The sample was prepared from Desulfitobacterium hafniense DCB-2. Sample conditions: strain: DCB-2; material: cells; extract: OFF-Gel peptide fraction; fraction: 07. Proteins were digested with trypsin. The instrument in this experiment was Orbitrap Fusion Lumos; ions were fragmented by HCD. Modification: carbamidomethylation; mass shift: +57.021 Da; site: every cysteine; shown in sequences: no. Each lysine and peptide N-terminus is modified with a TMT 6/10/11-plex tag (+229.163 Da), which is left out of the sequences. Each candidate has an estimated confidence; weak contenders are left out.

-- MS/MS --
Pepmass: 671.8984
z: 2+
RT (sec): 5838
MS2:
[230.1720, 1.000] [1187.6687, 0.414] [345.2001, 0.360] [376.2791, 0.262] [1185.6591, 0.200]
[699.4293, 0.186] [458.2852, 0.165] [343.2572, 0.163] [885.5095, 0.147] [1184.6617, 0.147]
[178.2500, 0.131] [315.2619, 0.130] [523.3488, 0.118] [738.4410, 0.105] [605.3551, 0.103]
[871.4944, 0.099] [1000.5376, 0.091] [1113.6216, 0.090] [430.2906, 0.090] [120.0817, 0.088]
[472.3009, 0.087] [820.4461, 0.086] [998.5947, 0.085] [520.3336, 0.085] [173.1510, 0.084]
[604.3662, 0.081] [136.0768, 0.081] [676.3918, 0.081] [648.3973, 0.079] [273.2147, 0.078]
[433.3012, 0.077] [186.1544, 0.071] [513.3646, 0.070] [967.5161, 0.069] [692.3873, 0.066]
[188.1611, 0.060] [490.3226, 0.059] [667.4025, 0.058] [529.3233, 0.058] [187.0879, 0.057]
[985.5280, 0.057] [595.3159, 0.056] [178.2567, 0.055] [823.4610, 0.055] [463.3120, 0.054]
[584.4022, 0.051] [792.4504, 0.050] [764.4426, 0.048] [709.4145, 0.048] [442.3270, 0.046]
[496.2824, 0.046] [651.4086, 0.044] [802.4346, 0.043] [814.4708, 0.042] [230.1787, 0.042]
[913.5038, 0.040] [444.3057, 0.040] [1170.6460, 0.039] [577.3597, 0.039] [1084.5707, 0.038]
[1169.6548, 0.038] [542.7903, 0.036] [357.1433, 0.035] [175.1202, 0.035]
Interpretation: IEGFFSGK
Assignment confidence: confident, 98%
Modifications: only the fixed ones; Share of listed intensity explained: 39%; Cleavages seen: 7 of 7; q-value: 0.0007; Organism: Desulfitobacterium hafniense; Order not fixed by the main ion series: none
Annotated peaks: 120.0817 -> Imm-F | 230.1720 -> cleaved tag | 315.2619 -> a1 | 343.2572 -> b1 | 376.2791 -> y1 | 433.3012 -> y2 | 444.3057 -> a2 | 472.3009 -> b2 | 520.3336 -> y3 | 529.3233 -> b3 | 648.3973 -> a4 | 667.4025 -> y4 | 676.3918 -> b4 | 814.4708 -> y5 | 823.4610 -> b5 | 871.4944 -> y6 | 967.5161 -> b7 | 1000.5376 -> y7